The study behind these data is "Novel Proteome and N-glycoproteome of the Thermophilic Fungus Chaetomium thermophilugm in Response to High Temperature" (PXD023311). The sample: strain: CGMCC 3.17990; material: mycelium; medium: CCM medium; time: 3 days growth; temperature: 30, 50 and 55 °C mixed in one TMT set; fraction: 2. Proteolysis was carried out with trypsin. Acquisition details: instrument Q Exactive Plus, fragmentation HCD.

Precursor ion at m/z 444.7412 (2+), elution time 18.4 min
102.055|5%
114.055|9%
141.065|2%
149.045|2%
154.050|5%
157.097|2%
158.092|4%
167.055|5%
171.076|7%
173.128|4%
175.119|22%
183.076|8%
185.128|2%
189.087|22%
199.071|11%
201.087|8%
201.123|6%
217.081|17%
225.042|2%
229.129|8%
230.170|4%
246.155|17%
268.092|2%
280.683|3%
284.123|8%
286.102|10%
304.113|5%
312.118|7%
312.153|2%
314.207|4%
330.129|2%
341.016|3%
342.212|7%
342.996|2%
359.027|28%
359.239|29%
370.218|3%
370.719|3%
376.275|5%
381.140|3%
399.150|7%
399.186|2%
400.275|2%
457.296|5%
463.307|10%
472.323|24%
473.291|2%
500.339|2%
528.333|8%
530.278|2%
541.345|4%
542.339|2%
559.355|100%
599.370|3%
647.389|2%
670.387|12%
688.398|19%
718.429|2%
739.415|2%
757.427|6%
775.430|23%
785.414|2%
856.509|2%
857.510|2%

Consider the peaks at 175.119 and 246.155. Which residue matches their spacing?
That is a gap of 71.036, so it matches alanine (A) (residue mass 71.037).

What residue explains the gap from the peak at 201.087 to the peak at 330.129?
A gap of 129.042 fits glutamate (E), residue mass 129.043.

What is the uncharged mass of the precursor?
Result 887.468 Da; calc: (m/z − 1.00728) × 2.

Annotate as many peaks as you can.
y5 559.36
y3 359.24
y4 472.32
y7 775.43
internal-SE-CO 189.09
y1 175.12
y6 688.40
y2 246.16
internal-SE 217.08
y6-H2O 670.39
internal-SE-H2O 199.07
internal-SES-H2O 286.10
b1 114.06
y2-NH3 229.13
b2-H2O 183.08
b2 201.09
b3-H2O 312.12
y3-NH3 342.21
b4-H2O 399.15
internal-SL 201.12
internal-SES 304.11
imm E 102.06
internal-SL-CO 173.13
y5-H2O 541.35
internal-SLL 314.21
y1-NH3 158.09
b3 330.13
internal-LA 185.13

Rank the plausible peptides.
[Acetyl]-ASESLLAR (prob. 0.99)
Further peaks fit a co-eluting peptide: [TMT6plex]-VAGAATGVVVASPSK[TMT6plex], charge 4, m/z 443.77; its peaks: y1 376.28, b2 400.28, b3 457.30, y2 463.31, b4 528.33, b5 599.37, y4 647.39, y5 718.43, b8 856.51